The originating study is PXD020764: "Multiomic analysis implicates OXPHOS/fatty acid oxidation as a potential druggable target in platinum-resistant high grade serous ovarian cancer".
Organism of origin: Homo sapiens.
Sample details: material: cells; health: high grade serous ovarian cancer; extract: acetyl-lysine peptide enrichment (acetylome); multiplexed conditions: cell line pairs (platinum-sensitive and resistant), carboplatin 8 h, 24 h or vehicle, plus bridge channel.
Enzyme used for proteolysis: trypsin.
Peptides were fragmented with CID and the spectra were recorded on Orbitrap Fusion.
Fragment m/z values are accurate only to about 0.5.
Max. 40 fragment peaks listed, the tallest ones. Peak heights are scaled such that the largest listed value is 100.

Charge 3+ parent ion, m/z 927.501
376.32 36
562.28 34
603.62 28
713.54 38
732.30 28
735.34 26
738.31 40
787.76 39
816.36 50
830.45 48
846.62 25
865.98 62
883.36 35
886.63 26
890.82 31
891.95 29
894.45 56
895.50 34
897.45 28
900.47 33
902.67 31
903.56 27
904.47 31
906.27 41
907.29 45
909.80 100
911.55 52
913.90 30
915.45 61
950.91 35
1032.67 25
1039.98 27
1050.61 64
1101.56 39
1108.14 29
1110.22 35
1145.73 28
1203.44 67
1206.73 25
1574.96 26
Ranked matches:
  (tmt)-SIFASPESVTGK(ac)VGVGTC(cam)GIADK(tmt) - probable
Modifications: a TMT 6/10/11-plex tag on the N-terminus, acetylation on K12, carbamidomethylation on C18 and a TMT 6/10/11-plex tag on K23 | Monoisotopic mass: 2779.4832 Da | Matched intensity: 42% | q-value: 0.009 | Observed mass: 2779.481 Da
Interpreted peaks:
376.32: y1
562.28: y3
732.30: y5
735.34: b5
738.31: y12(2+) or b12(2+)
787.76: b13(2+)
816.36: b14(2+)
865.98: b15(2+)
894.45: b16(2+)
1032.67: y8-H2O
1050.61: y8
1110.22: b20(2+)
1145.73: b21(2+)
1203.44: b22(2+)
1206.73: y10
1574.96: b13